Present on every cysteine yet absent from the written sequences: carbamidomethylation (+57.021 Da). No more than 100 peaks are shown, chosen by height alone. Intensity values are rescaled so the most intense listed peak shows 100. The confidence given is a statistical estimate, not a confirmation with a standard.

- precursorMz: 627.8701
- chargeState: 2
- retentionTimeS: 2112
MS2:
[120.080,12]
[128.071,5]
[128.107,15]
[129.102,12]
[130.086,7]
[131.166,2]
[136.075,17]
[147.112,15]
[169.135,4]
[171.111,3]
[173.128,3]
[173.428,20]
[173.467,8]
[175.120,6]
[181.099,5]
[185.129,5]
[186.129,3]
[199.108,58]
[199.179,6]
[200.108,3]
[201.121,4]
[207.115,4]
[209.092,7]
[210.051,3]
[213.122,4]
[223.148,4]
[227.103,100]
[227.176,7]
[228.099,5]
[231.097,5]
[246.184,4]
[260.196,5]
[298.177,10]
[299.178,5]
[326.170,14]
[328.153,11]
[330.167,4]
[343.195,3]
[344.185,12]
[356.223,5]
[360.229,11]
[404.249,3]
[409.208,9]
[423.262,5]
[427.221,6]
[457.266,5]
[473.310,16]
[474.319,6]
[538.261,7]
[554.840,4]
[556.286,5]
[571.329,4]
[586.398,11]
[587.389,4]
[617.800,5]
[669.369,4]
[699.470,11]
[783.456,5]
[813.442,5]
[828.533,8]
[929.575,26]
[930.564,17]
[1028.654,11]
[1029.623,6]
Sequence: [Delta:H(2)C(2)]-EAVTEIILNVK [probable, 85%]
Modifications: an acetaldehyde adduct on the N-terminus; Calculated monoisotopic mass: 1253.7231 Da; Mass error: +2.0 ppm; Matched intensity: 63%; Cleavages seen: 9 of 10; Observed mass: 1253.726 Da; Residues the ladder does not order: E1-A2
Peak labels: 128.071 [a1], 129.102 [y1-H2O], 130.086 [y1-NH3], 147.112 [y1], 199.108 [a2], 209.092 [b2-H2O], 227.103 [b2], 227.176 [int II], 231.097 [int TE], 246.184 [y2], 298.177 [a3], 326.170 [b3], 330.167 [int VTE], 343.195 [y3-NH3], 344.185 [int TEI], 356.223 [int EII], 360.229 [y3], 409.208 [b4-H2O], 427.221 [b4], 457.266 [int TEII], 473.310 [y4], 538.261 [b5-H2O], 586.398 [y5], 699.470 [y6], 828.533 [y7], 929.575 [y8], 1028.654 [y9]

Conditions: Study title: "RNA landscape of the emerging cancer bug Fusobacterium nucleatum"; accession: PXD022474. The sample comes from Fusobacterium nucleatum subsp. nucleatum ATCC 23726. Sample conditions: strain: ATCC 23726. Proteolysis was carried out with trypsin. Which instrument and fragmentation? Orbitrap Fusion and HCD.